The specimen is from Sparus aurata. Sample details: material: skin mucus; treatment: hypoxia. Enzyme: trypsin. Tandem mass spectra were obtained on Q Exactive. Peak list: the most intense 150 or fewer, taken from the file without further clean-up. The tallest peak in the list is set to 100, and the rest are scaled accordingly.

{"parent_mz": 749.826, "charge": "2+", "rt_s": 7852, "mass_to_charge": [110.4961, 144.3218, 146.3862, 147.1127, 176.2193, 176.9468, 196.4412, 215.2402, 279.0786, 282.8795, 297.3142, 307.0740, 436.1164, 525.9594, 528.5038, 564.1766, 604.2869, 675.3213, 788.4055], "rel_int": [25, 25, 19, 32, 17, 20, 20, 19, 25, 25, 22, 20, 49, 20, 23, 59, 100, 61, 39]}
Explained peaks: 604.2869 y5, 675.3213 y6 +A, 788.4055 y7 +L, 307.0740 b2 +C(pyrocam)Y, 436.1164 b3 +E, 564.1766 b4 +Q, 279.0786 a2
Peptide: C(pyrocam)YEQFLAPTC(cam)AR (favoured)
Measured neutral mass: 1497.637 Da